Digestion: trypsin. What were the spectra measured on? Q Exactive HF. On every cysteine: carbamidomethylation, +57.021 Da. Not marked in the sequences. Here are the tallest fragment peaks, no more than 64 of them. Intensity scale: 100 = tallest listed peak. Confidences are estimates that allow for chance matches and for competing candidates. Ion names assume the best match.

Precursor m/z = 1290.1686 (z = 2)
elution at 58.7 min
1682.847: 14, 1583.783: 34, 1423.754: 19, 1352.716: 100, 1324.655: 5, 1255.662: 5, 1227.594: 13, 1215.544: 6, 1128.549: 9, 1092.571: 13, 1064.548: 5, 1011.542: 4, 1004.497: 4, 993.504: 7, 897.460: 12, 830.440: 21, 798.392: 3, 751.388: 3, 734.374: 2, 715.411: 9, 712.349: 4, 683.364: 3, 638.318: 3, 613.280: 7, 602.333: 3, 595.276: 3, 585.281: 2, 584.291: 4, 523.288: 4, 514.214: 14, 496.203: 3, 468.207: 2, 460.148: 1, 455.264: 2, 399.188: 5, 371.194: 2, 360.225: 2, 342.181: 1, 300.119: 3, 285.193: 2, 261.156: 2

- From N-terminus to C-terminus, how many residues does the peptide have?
  Residues: 23.

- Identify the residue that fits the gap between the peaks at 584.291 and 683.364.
  Subtraction gives 99.073, which matches the residue mass of valine (V) (99.068).

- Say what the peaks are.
  m/z 261.156: y_2
m/z 285.193: b_3
m/z 300.119: internal PSD
m/z 342.181: internal PPF
m/z 360.225: y_3
m/z 455.264: internal PPFL
m/z 514.214: internal PSDVD
m/z 523.288: y_4
m/z 584.291: b_6
m/z 602.333: internal PPFLF
m/z 613.280: internal PSDVDV
m/z 638.318: y_5
m/z 683.364: b_7
m/z 715.411: internal PPFLFL
m/z 734.374: y_6-NH3
m/z 751.388: y_6
m/z 798.392: b_8
m/z 897.460: b_9
m/z 1011.542: y_8
m/z 1227.594: b_12
m/z 1255.662: y_10
m/z 1324.655: b_13
m/z 1352.716: y_11
m/z 1423.754: y_12
m/z 1583.783: y_13
m/z 1682.847: y_14

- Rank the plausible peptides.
  GKVPSDVDVVCAPPFLFLDYVNK (confidence 0.99)